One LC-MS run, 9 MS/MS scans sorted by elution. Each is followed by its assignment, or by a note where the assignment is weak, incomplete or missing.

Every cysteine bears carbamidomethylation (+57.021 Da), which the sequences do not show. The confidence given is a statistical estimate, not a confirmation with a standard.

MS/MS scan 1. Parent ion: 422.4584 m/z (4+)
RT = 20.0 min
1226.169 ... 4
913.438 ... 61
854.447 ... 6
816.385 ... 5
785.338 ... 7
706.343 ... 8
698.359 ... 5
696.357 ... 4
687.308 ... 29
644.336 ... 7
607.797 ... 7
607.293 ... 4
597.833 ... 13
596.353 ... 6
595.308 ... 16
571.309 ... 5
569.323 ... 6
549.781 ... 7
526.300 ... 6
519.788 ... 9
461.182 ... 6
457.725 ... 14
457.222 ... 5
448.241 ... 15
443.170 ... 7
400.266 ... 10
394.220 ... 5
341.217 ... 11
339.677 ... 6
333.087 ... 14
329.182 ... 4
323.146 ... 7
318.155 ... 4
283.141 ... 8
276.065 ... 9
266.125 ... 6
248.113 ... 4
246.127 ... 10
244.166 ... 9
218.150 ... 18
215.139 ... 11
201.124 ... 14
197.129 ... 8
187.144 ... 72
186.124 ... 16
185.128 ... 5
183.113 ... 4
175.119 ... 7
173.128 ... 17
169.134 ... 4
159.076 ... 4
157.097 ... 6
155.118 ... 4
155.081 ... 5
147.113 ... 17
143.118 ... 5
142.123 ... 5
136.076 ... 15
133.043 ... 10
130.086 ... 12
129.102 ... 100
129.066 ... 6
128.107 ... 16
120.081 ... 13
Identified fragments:
129.102,y1-H2O
130.086,y1-NH3
133.043,C(cam) immonium
147.113,y1
173.128,a2
183.113,b2-H2O
201.124,b2
244.166,y2
333.087,internal-CDG
400.266,y3
457.222,y8 2+
461.182,internal-CDGK
549.781,y10 2+
607.293,y11 2+
607.797,y11 2+ isotope
644.336,y5
687.308,y12 2+
816.385,y7
913.438,y8
Candidate sequences:
1. VTICDGKPGDEDRPK	99%
Monoisotopic mass: 1685.8043 Da
Error: +0.1 ppm

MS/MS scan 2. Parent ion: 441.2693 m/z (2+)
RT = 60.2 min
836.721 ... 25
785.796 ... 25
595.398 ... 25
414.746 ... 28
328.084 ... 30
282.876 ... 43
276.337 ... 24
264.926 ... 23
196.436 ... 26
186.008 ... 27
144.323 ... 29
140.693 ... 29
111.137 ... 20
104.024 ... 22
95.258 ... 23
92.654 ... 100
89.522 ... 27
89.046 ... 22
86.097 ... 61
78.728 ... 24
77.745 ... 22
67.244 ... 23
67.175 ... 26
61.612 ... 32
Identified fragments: none
Candidate sequences: unidentified

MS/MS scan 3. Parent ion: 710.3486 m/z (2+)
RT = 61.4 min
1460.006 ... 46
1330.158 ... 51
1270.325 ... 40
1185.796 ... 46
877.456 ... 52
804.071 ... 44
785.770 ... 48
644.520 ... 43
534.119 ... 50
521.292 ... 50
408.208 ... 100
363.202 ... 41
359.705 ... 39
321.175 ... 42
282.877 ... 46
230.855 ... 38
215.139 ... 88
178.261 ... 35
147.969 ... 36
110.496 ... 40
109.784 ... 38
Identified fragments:
215.139,a2
321.175,y3
408.208,y4
521.292,y5
877.456,y8
Candidate sequences:
1. ELDNANELLSSSK	90%
Monoisotopic mass: 1418.6889 Da
Error: -4.4 ppm

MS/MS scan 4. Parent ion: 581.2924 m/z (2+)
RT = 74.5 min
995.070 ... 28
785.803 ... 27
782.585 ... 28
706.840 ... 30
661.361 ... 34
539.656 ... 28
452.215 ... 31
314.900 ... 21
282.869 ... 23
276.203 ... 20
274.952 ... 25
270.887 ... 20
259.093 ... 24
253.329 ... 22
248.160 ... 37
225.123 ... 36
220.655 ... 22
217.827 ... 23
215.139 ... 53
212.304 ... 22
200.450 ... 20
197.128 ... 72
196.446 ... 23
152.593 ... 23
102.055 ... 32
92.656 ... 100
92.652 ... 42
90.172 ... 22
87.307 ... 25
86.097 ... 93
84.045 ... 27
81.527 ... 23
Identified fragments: none
Candidate sequences: none found

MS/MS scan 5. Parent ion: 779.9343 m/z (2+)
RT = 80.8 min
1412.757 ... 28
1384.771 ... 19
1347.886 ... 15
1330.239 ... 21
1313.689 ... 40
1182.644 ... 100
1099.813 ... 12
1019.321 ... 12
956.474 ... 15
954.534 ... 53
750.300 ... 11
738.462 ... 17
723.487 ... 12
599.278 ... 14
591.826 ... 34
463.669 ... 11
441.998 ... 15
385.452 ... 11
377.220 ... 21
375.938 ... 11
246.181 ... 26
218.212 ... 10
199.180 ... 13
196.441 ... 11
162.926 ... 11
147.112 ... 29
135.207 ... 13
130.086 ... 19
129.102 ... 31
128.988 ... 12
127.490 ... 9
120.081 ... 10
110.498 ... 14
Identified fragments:
129.102,y1-H2O
130.086,y1-NH3
147.112,y1
199.180,a2
246.181,y2
377.220,y3
591.826,b10 2+
738.462,b6
954.534,b8
1182.644,b10
1313.689,b11
1412.757,b12
Candidate sequences:
1. LINRLQSEIDMVK	90%
Monoisotopic mass: 1557.8549 Da
Error: -0.5 ppm

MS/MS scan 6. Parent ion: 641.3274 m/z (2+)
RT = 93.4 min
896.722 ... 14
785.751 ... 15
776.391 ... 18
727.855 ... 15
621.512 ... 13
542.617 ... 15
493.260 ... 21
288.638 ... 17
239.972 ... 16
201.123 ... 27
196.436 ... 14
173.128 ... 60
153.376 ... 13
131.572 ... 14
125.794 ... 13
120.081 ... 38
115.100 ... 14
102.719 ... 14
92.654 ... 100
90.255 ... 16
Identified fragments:
120.081,F immonium
173.128,a2
201.123,b2
493.260,y5
776.391,y7
Candidate sequences:
1. SLFSAPWSSTAK	90%
Monoisotopic mass: 1280.6401 Da
Error: +0.1 ppm

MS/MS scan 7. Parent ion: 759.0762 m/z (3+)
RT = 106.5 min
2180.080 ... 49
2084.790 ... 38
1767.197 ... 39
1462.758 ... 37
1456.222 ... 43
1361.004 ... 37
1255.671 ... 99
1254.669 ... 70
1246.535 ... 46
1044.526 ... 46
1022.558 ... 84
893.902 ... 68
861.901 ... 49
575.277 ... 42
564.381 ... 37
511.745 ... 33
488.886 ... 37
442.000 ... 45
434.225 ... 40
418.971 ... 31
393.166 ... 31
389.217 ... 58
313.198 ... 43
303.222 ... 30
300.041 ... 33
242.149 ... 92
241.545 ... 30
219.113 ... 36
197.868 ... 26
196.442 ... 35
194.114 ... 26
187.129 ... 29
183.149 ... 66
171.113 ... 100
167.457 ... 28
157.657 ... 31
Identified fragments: none
Candidate sequences: no peptide assigned

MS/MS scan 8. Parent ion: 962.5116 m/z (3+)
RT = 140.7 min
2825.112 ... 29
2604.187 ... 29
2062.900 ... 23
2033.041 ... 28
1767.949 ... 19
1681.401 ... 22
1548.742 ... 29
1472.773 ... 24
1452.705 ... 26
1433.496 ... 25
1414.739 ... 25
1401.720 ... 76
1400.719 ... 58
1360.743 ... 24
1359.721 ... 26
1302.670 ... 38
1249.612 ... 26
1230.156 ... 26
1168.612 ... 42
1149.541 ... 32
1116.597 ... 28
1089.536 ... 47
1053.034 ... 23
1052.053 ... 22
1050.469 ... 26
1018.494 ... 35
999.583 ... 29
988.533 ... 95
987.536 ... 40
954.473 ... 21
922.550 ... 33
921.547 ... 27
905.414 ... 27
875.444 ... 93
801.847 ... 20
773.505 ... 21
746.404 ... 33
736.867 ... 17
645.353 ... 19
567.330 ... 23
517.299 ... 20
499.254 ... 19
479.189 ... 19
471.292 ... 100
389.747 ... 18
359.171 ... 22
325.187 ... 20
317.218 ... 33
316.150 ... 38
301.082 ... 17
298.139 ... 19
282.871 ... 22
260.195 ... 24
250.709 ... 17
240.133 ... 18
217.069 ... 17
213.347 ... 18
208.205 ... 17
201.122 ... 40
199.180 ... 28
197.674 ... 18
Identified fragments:
201.122,b2
260.195,y2
298.139,b3-H2O
316.150,b3
317.218,y3
499.254,internal-QQLE
517.299,y5
645.353,y6
746.404,y7
875.444,y8
988.533,y9
999.583,b9
1116.597,y10
1414.739,b13
Candidate sequences:
1. LSDISTLLRSQAEGLGQQLETQAEGIK	90%
Monoisotopic mass: 2884.5142 Da
Error: -0.4 ppm

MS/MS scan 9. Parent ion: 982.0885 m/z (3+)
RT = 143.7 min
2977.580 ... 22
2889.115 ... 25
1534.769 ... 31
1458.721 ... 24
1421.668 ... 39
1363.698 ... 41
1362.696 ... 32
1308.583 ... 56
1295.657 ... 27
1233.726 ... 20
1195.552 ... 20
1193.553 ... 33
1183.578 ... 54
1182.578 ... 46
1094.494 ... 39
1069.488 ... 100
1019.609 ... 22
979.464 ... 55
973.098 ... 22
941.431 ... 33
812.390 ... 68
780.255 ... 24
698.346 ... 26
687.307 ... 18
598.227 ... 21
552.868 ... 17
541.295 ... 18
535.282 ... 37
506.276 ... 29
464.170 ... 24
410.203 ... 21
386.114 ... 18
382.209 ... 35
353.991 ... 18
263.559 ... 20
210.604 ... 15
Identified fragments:
386.114,b3-NH3
535.282,y5
698.346,y6
780.255,b6
812.390,y7
941.431,y8
1069.488,y9
1182.578,y10
1183.578,y10 isotope
1295.657,y11
1458.721,y12
Candidate sequences:
1. QNCFDDFQCAAEYLIQENYTTASR	90%
Monoisotopic mass: 2943.2440 Da
Error: -0.1 ppm
Likely also present: EAGGILLDVDGGPFDLMSR (2+, m/z 981.48): y4 506.276, b6 541.295, y9 979.464, y10 1094.494, y11 1193.553, y12 1308.583, y13 1421.668

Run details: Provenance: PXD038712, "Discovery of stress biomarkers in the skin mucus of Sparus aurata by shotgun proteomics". Sample species: Sparus aurata. Sample details: material: skin mucus; treatment: hypoxia. Proteolysis was carried out with trypsin. Measured on Q Exactive.